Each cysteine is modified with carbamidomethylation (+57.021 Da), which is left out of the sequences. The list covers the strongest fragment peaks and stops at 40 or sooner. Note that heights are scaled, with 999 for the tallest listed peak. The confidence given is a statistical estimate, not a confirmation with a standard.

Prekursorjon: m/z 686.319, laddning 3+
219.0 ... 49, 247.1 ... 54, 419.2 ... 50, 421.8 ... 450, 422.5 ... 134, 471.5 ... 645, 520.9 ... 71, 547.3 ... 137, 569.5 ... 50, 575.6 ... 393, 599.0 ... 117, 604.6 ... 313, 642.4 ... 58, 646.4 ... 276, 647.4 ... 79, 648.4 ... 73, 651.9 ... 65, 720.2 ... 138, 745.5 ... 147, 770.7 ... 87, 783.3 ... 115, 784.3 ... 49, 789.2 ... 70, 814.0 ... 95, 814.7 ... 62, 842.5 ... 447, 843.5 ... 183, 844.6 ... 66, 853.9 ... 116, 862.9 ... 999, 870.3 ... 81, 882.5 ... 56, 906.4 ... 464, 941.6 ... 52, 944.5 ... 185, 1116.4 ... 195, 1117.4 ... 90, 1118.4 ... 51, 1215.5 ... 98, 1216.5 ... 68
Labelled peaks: 219.0: a2, 247.1: b2, 419.2: y3, 421.8: y7++, 471.5: y8++, 547.3: y4, 575.6: y15+++, 604.6: y16+++, 646.4: y5, 647.4: y5 13C, 720.2: y12++, 745.5: y6, 770.7: y13++, 814.0: y14++, 842.5: y7, 843.5: y7 13C, 853.9: y15-NH3++ or y15-H2O++, 862.9: y15++, 870.3: b8, 906.4: y16++, 941.6: y8, 1116.4: b10, 1117.4: b10 13C, 1215.5: b11, 1216.5: b11 13C
Sequences that fit: {"DMSPSTHNMDVPVVKRDE": "99%"}
Modified residues: none
Calculated mass: 2055.9354 Da
Cleavages seen: 12 of 17
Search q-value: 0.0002

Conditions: Sample organism: Schizosaccharomyces pombe OY26. Conditions of this sample: strain: oy26; material: whole cell lysate; extract: in-gel digest with GluC. Digestion protease: Glu-C. Instrument: LTQ Orbitrap Elite (fragmentation by CID). Expect fragment mass errors of up to 0.5 m/z.